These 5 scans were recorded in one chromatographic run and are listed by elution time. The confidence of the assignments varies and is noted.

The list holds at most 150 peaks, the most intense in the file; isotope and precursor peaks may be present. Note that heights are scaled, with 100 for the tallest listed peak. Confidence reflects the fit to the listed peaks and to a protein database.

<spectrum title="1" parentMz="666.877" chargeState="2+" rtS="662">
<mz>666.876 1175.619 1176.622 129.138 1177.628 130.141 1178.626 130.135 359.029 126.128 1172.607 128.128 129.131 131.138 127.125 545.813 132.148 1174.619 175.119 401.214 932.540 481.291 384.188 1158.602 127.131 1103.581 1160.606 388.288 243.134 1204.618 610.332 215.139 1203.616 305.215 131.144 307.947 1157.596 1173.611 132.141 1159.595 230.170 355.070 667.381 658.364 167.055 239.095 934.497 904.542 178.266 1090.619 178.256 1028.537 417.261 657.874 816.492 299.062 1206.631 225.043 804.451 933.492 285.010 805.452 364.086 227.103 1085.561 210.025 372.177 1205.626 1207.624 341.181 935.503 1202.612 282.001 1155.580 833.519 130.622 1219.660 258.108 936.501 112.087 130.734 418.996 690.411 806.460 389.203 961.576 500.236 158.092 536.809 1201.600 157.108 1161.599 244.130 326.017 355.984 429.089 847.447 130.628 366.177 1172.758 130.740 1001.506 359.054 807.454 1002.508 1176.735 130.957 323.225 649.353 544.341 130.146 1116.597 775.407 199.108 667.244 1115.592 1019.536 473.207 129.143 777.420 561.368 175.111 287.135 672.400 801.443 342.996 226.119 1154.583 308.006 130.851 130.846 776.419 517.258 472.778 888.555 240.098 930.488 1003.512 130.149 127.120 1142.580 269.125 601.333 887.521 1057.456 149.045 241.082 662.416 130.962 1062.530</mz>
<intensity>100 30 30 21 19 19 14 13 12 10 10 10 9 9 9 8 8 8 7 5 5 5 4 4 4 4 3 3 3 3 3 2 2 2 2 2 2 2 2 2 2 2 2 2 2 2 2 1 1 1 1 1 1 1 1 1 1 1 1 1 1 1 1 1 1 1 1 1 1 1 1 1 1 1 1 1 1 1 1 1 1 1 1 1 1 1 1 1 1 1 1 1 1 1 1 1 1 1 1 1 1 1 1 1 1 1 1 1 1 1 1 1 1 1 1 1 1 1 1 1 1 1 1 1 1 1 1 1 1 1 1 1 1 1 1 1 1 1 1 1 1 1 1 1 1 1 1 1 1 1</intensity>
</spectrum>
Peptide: LEEQK[+304.2071]PER
Posterior probability: 99%
Annotated peaks: 175.119 y1; 401.214 y3; 833.519 y4; 417.261 y4²⁺; 961.576 y5; 481.291 y5²⁺; 1090.619 y6; 545.813 y6²⁺; 1219.660 y7; 610.332 y7²⁺; 243.134 b2; 372.177 b3; 500.236 b4; 932.540 b5; 157.108 y1-H2O; 158.092 y1-NH3; 287.135 y2-NH3; 384.188 y3-NH3; 816.492 y4-NH3; 472.778 y5-NH3²⁺; 536.809 y6-H2O²⁺; 601.333 y7-H2O²⁺; 215.139 a2; 904.542 a5; 657.874 precursor-H2O²⁺; 658.364 precursor-NH3²⁺; 666.876 precursor²⁺; 672.400 internal EQK[+304.2071]-H2O; 690.411 internal EQK[+304.2071]; 112.087 imm R-NH3; 305.215 cleaved tag; 126.128 reporter; 127.120 reporter; 127.125 reporter; 127.131 reporter; 128.128 reporter; 129.131 reporter; 129.138 reporter; 129.143 reporter; 130.135 reporter; 130.141 reporter; 130.146 reporter; 131.138 reporter; 131.144 reporter; 132.141 reporter; 132.148 reporter; 667.381 precursor²⁺ isotope

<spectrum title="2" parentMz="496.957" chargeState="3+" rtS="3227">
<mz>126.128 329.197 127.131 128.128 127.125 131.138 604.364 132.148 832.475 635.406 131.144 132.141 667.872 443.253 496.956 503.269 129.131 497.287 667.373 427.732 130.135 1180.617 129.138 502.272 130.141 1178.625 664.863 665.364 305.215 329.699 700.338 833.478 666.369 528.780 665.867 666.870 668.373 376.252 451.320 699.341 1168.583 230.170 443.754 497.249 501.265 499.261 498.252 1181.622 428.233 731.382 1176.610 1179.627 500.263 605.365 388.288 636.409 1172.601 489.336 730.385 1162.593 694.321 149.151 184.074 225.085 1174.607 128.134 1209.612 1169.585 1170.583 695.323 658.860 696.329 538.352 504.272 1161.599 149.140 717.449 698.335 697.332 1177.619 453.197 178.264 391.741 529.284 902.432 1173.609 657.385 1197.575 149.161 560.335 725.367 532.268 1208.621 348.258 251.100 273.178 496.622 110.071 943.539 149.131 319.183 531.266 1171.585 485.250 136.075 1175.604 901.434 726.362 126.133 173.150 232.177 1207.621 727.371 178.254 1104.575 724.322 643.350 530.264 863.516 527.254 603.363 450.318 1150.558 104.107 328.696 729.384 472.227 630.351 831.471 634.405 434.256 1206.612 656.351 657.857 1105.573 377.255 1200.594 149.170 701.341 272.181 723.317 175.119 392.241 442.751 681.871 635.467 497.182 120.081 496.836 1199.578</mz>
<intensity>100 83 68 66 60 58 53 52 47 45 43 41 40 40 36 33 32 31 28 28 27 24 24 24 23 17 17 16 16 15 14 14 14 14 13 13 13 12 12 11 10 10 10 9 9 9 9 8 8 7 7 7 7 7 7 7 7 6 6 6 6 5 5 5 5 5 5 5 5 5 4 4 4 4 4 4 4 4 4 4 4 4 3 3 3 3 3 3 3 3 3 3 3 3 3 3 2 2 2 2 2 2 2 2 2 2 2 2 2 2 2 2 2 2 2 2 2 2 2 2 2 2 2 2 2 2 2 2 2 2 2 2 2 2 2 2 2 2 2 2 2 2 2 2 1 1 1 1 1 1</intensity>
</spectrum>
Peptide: unassigned

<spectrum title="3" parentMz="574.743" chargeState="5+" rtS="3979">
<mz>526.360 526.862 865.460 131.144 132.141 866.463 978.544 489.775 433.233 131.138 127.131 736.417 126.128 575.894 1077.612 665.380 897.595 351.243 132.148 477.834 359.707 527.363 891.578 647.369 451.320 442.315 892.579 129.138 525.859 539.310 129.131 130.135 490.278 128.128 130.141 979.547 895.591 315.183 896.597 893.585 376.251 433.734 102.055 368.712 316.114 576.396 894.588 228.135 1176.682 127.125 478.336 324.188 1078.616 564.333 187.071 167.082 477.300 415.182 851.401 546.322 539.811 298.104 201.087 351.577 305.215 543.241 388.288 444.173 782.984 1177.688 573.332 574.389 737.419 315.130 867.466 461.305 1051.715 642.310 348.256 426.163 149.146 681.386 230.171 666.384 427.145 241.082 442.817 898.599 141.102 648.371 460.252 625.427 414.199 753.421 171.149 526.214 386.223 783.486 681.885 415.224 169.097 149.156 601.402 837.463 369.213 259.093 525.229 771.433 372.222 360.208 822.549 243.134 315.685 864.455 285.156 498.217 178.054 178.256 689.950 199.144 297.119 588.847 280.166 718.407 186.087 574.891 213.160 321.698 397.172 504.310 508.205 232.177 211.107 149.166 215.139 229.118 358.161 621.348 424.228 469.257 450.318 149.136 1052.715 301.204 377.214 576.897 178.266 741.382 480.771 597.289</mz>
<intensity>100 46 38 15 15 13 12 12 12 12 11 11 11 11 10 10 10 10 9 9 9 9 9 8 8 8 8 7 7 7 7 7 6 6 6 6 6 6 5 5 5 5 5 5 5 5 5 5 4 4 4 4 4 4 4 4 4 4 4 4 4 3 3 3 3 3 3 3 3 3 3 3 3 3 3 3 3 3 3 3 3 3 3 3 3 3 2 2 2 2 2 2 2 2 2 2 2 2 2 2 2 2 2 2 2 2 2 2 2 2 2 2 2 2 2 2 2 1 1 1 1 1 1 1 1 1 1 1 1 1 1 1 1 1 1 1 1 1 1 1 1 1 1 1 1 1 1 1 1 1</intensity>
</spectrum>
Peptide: [+304.2071]-ATSTAELVVQGEEVVPAK[+304.2071]K[+304.2071] as its M+1 isotope
Posterior probability: 98%
Annotated peaks: 451.320 y1; 442.315 y2²⁺; 477.834 y3²⁺; 1051.715 y4; 526.360 y4²⁺; 351.243 y4³⁺; 625.427 y6²⁺; 689.950 y7²⁺; 782.984 y9²⁺; 376.251 b1; 477.300 b2; 564.333 b3; 665.380 b4; 736.417 b5; 865.460 b6; 978.544 b7; 1077.612 b8; 1176.682 b9; 546.322 b3-H2O; 647.369 b4-H2O; 718.407 b5-H2O; 348.256 a1; 837.463 a6; 141.102 internal PA-CO; 169.097 internal PA; 171.149 internal VV-CO; 186.087 internal QG; 187.071 internal GE; 199.144 internal VV; 201.087 internal AE; 211.107 internal EV-H2O; 213.160 internal LV; 215.139 internal EL-CO; 228.135 internal VQ; 229.118 internal EV; 241.082 internal EE-H2O; 243.134 internal EL; 259.093 internal EE; 285.156 internal VQG; 297.119 internal QGE-H2O; 298.104 internal GEE-H2O; 315.130 internal QGE; 316.114 internal GEE; 358.161 internal EEV; 414.199 internal VQGE; 415.182 internal GEEV; 444.173 internal QGEE; 601.402 internal PAK[+304.2071]; 102.055 imm E; 305.215 cleaved tag; 126.128 reporter; 127.125 reporter; 127.131 reporter; 128.128 reporter; 129.131 reporter; 129.138 reporter; 130.135 reporter; 130.141 reporter; 131.138 reporter; 131.144 reporter; 132.141 reporter; 132.148 reporter; 351.577 y4³⁺ isotope; 442.817 y2²⁺ isotope; 478.336 y3²⁺ isotope; 526.862 y4²⁺ isotope; 527.363 y4²⁺ 2nd isotope; 648.371 b4-H2O isotope; 666.384 b4 isotope; 737.419 b5 isotope; 783.486 y9²⁺ isotope; 866.463 b6 isotope; 867.466 b6 2nd isotope; 979.547 b7 isotope; 1052.715 y4 isotope; 1078.616 b8 isotope; 1177.688 b9 isotope

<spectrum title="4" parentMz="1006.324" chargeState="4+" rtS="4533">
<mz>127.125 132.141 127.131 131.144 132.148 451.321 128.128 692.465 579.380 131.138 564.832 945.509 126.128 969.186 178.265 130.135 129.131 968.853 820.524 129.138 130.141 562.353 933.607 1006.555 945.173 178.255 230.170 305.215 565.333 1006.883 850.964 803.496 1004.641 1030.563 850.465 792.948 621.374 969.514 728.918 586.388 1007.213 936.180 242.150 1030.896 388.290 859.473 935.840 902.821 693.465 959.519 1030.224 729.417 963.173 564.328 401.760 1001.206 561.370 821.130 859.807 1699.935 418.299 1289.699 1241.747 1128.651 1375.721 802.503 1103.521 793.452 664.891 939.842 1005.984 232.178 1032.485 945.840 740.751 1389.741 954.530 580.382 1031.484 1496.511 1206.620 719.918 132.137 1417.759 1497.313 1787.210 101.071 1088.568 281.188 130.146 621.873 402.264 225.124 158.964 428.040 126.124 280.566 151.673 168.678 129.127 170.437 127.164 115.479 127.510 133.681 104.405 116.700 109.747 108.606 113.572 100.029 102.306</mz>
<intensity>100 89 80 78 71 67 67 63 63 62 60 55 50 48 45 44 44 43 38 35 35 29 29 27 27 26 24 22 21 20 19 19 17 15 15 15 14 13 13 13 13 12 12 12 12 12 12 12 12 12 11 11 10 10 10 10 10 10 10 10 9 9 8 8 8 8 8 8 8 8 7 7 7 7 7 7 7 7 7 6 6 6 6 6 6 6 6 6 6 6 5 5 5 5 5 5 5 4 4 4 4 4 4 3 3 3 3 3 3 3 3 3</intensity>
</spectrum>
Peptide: [+304.2071]-K[+304.2071]EFDISQQN[+0.9840]SK[+304.2071]IEDEQALALQLQK[+304.2071] as its M+1 isotope
Posterior probability: 85%
Other candidates: something unlisted (prob. 15%)
Annotated peaks: 451.321 y1; 579.380 y2; 692.465 y3; 820.524 y4; 933.607 y5; 1004.641 y6; 1128.651 b4; 564.832 b4²⁺; 1241.747 b5; 621.374 b5²⁺; 664.891 b6²⁺; 728.918 b7²⁺; 792.948 b8²⁺; 850.465 b9²⁺; 821.130 b13³⁺; 859.473 b14³⁺; 945.173 b16³⁺; 968.853 b17³⁺; 1030.224 b19³⁺; 561.370 y2-H2O; 562.353 y2-NH3; 803.496 y4-NH3; 719.918 b7-H2O²⁺; 242.150 internal LQ; 101.071 imm Q; 305.215 cleaved tag; 126.124 reporter; 126.128 reporter; 127.125 reporter; 127.131 reporter; 128.128 reporter; 129.127 reporter; 129.131 reporter; 129.138 reporter; 130.135 reporter; 130.141 reporter; 130.146 reporter; 131.138 reporter; 131.144 reporter; 132.137 reporter; 132.141 reporter; 132.148 reporter; 565.333 b4²⁺ isotope; 580.382 y2 isotope; 621.873 b5²⁺ isotope; 693.465 y3 isotope; 729.417 b7²⁺ isotope; 793.452 b8²⁺ isotope; 850.964 b9²⁺ isotope; 859.807 b14³⁺ isotope; 945.509 b16³⁺ isotope; 945.840 b16³⁺ 2nd isotope; 969.186 b17³⁺ isotope; 969.514 b17³⁺ 2nd isotope; 1030.563 b19³⁺ isotope; 1030.896 b19³⁺ 2nd isotope

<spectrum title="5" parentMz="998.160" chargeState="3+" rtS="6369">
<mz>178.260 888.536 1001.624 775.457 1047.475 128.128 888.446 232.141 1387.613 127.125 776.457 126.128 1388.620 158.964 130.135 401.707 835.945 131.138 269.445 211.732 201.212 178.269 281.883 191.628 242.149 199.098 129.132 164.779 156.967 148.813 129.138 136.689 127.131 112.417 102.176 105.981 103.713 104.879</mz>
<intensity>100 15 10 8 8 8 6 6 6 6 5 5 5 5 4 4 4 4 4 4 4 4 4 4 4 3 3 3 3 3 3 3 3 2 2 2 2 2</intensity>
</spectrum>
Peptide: [+304.2071]-ILDELLQTC[+57.0215]VDPQDC[+57.0215]PVC[+57.0215]EVAGR as its M+1 isotope
Posterior probability: 90%
Annotated peaks: 232.141 y2; 1047.475 y9; 1387.613 y12; 775.457 b4; 888.536 b5; 1001.624 b6; 126.128 reporter; 127.125 reporter; 127.131 reporter; 128.128 reporter; 129.132 reporter; 129.138 reporter; 130.135 reporter; 131.138 reporter; 776.457 b4 isotope; 1388.620 y12 isotope

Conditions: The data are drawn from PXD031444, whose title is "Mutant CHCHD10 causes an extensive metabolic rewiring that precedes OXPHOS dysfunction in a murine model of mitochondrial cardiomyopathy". This one is from Mus musculus. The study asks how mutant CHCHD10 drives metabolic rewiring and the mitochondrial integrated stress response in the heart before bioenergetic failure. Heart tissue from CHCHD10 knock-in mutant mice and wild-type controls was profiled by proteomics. Sample details: material: heart. Cleavage enzyme: trypsin. MS instrument: Orbitrap Fusion Lumos | fragmentation: HCD.